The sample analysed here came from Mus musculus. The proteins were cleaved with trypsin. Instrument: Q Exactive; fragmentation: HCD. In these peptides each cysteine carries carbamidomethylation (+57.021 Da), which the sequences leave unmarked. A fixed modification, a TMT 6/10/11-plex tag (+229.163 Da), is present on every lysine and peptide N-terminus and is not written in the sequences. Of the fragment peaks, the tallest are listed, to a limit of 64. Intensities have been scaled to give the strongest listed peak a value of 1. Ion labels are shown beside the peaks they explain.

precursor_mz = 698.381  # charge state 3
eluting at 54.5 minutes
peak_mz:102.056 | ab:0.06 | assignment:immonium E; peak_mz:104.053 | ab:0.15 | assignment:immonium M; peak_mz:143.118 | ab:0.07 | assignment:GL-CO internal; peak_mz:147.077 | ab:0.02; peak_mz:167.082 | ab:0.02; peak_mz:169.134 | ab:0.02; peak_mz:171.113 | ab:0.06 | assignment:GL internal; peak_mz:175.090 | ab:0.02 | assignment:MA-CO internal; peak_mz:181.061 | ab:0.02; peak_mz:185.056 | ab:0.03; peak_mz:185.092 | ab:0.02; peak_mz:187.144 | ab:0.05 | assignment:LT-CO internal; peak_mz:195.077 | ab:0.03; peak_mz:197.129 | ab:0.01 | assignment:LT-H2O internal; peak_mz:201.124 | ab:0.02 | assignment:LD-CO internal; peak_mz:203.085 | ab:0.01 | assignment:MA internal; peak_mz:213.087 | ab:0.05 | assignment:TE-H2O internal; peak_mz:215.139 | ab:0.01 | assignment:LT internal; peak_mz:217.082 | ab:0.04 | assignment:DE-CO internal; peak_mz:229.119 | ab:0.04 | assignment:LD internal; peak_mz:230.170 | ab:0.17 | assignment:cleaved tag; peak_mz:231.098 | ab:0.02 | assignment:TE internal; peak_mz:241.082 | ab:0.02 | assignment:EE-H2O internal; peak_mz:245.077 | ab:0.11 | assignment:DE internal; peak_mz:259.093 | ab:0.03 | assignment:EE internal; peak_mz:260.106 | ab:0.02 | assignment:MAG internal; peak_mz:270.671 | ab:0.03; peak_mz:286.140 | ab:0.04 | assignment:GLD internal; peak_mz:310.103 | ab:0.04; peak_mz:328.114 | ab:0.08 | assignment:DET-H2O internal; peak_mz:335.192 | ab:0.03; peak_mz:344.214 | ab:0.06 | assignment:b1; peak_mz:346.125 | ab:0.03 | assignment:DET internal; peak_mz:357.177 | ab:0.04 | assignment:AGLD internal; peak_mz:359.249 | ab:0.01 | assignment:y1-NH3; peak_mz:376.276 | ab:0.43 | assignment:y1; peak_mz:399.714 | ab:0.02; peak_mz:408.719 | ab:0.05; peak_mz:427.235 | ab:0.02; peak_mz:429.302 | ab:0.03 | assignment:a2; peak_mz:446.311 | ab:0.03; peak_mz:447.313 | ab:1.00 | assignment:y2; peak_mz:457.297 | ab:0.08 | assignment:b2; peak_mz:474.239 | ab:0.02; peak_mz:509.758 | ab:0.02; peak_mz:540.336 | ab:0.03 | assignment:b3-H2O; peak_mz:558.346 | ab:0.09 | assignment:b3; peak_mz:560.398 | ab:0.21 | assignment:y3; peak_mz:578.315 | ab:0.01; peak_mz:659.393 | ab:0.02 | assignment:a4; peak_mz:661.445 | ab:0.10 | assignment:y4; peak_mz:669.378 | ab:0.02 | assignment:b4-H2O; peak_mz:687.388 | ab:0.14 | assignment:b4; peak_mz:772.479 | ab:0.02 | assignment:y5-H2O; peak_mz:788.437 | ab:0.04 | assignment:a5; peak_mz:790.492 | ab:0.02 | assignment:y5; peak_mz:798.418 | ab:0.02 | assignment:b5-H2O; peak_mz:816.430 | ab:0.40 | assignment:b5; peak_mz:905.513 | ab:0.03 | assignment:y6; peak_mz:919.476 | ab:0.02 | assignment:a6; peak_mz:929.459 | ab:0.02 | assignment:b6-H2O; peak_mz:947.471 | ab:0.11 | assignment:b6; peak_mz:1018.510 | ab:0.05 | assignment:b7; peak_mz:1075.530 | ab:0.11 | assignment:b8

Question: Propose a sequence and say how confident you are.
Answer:
1) NLTEEMAGLDETIAK (99%)

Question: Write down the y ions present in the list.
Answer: y1, y2, y3, y4, y5 and y6.

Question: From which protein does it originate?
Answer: Myosin-2 (Myh2, G3UW82), residues 984 to 998 (shared; other genes: 2).